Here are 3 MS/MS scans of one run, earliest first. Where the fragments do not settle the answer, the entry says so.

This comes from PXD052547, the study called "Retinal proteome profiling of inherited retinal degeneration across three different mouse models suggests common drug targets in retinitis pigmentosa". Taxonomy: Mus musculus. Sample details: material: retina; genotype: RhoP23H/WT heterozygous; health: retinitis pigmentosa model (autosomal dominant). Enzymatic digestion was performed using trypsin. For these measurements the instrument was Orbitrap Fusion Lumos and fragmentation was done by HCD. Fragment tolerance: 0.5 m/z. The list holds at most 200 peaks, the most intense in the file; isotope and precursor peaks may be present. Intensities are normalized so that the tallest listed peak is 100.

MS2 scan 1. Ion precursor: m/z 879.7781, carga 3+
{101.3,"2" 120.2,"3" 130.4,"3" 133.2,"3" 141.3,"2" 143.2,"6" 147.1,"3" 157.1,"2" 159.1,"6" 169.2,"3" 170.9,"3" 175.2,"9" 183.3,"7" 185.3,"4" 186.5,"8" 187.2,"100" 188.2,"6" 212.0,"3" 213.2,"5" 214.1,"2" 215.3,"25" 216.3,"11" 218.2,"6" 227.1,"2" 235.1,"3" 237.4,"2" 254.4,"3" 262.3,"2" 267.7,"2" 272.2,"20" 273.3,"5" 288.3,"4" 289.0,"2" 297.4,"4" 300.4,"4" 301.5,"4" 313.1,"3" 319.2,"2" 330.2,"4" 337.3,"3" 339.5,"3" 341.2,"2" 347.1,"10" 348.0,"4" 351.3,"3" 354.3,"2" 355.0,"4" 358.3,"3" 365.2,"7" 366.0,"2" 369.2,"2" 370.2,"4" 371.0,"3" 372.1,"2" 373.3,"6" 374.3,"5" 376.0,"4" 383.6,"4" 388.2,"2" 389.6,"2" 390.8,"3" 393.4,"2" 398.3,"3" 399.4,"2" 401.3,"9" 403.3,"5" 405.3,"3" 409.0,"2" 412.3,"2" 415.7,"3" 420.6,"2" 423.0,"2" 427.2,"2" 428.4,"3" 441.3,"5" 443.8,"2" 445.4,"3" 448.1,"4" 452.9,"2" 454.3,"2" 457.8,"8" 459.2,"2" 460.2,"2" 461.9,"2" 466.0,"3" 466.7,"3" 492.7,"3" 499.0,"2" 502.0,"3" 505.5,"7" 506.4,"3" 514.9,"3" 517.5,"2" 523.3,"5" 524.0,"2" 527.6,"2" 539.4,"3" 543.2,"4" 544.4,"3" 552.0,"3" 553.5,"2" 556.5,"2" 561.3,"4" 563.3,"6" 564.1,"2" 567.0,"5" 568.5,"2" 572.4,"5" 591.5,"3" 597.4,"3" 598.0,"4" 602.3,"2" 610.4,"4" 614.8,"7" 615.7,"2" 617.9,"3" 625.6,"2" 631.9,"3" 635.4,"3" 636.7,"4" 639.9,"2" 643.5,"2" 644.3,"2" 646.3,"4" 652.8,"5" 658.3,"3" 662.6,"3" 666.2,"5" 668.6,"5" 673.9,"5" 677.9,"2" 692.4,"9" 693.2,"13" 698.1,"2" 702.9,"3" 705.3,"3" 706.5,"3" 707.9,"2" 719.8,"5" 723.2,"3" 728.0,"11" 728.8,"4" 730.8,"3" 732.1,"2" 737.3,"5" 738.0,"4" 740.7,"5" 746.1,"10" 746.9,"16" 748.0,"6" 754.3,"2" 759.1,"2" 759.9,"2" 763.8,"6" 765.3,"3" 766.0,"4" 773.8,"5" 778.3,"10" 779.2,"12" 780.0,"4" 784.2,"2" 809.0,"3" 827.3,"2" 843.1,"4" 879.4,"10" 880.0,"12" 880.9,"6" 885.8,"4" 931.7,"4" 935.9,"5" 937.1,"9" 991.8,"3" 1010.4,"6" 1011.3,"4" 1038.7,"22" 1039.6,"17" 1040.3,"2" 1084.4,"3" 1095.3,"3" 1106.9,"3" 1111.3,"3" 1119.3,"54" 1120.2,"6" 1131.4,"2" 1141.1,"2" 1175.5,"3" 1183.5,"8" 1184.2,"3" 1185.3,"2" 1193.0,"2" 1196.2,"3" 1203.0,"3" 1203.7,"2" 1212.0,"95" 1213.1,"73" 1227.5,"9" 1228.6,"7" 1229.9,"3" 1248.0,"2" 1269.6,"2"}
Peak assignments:
  175.2 y1 +R
  662.6 y6
  693.2 y13^2
  779.2 y15^2 +TA
  937.1 y18^2 +TSQ
  1119.3 y21^2 +C(+57.02)GF
  1212.0 y23^2 +GE
  215.3 b2 +TL
  272.2 b3 +G
  401.3 b4 +E
  561.3 b5 +C(+57.02)
  765.3 b7 +GF
  187.2 a2
  120.2 F immonium
Rank 1: TLGEC(+57.02)GFTSQTARPQ(+0.98)APATVGLAFR
How sure: likely
Competing matches: TLGEC(+57.02)GFTSQ(+0.98)TARPQAPATVGLAFR, unlikely
Protein match: Elongin-B (Elob, P62869)
Neutral mass: 2636.312 Da

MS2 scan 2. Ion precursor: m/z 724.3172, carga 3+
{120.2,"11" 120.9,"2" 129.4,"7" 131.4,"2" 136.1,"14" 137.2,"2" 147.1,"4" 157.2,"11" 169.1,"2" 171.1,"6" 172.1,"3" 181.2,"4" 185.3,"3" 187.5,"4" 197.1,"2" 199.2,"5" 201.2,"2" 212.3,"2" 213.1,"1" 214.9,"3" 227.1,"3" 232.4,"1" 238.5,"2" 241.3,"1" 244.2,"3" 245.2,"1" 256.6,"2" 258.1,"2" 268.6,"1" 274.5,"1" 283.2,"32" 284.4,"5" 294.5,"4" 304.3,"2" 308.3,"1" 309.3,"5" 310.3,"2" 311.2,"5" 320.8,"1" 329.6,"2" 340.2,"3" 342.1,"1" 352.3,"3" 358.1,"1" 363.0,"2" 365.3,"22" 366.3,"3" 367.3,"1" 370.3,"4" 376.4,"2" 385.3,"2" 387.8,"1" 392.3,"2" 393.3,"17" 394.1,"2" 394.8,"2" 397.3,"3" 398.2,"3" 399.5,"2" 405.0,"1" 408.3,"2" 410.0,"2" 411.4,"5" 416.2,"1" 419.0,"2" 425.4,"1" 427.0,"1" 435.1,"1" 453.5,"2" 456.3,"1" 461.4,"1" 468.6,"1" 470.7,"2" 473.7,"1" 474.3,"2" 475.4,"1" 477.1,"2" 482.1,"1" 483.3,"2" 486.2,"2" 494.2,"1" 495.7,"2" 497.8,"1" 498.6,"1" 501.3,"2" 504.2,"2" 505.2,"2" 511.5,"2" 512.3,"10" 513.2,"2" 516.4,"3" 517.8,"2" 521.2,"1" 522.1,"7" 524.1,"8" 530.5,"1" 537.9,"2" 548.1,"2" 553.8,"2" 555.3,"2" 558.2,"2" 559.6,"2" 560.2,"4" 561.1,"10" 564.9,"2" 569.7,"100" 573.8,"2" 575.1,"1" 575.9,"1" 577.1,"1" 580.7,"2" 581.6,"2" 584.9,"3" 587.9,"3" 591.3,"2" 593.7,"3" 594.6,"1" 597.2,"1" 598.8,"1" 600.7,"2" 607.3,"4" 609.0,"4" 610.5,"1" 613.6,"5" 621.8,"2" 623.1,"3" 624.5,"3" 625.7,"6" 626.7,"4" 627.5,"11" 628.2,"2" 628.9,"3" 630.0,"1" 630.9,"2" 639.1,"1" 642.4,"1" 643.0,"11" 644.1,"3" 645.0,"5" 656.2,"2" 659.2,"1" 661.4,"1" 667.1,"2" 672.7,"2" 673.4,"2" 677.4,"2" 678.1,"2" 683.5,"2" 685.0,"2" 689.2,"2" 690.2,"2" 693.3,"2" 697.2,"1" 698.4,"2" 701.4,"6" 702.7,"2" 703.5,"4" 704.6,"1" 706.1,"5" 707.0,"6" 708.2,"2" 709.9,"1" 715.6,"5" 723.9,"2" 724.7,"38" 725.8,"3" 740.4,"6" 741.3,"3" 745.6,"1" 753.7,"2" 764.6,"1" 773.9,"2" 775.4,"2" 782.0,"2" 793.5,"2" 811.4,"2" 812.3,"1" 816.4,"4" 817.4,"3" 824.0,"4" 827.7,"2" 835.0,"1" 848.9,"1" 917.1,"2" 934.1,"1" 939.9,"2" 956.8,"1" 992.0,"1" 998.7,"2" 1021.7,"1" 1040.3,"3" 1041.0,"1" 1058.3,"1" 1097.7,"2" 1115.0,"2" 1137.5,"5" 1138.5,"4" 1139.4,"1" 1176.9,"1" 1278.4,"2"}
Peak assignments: no ion series assigned
Rank 1: not identified
Neutral mass: 2169.930 Da

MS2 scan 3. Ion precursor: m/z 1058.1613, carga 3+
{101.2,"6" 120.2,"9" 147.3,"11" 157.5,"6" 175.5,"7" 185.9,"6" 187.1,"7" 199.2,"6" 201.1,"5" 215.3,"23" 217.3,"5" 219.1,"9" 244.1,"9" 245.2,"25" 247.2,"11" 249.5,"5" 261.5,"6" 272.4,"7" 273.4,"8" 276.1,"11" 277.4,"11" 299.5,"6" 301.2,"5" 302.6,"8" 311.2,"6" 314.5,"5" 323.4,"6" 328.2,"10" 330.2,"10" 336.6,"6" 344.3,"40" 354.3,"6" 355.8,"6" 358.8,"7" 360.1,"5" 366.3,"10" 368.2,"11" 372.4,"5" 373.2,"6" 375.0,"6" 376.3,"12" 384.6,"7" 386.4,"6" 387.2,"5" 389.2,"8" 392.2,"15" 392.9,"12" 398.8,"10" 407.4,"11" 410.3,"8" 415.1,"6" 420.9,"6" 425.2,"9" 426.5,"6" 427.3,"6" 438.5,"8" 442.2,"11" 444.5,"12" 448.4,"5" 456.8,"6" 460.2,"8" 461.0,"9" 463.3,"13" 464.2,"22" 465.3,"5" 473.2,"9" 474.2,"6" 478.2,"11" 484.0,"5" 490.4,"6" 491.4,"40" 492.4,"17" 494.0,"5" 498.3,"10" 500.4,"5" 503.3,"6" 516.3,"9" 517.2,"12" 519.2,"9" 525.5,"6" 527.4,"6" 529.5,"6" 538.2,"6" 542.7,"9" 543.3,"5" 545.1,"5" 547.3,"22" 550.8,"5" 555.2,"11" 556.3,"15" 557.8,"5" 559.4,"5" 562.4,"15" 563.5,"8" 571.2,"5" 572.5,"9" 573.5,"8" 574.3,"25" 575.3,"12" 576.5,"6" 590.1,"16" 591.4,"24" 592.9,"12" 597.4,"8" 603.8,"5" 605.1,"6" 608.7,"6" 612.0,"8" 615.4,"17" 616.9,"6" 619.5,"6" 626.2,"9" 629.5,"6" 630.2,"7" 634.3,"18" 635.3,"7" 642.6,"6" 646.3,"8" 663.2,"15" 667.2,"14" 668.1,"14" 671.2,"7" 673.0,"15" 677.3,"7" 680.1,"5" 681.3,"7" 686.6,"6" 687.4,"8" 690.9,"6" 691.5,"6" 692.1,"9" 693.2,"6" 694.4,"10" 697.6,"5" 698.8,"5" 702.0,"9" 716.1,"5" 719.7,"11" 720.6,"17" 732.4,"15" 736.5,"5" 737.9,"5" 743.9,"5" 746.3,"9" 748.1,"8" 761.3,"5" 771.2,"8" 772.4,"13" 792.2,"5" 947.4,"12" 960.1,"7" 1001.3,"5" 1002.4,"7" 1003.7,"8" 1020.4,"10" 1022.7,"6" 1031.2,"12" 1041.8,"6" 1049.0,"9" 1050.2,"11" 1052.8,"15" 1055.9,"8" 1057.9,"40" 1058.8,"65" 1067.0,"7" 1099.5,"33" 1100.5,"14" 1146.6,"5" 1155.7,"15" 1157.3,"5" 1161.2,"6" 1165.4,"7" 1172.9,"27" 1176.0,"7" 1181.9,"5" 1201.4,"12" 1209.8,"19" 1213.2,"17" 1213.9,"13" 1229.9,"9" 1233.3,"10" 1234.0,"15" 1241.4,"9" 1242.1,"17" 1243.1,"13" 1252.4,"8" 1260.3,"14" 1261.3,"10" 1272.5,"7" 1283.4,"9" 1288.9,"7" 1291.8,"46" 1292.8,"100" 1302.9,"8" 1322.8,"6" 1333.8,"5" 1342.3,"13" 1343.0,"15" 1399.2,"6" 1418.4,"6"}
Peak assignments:
  490.4 y4
  547.3 y5 +G
  634.3 y6 +S
  1099.5 y19^2
  1213.2 y21^2 +NL
  1291.8 y23^2 +TG
  215.3 b2 +VD
  344.3 b3 +E
  491.4 b4 +F
  691.5 b6 +VT
  1209.8 b11
  473.2 b4-H2O or y4-NH3
  120.2 F immonium
  492.4 b4+i
  635.3 y6+i
Rank 1: VDEFVTGNLSFDQIN(+0.98)QAFDLM(+15.99)HSGDSIR
How sure: unlikely
Competing matches: VDEFVTGNLSFDQINQAFDLM(+15.99)HSGDSIR at M+1, unlikely; VDEFVTGNLSFDQ(+0.98)INQAFDLM(+15.99)HSGDSIR, unlikely; VDEFVTGNLSFDQINQ(+0.98)AFDLM(+15.99)HSGDSIR, unlikely
Protein match: Alcohol dehydrogenase class-3 (Adh5, P28474)
Neutral mass: 3171.462 Da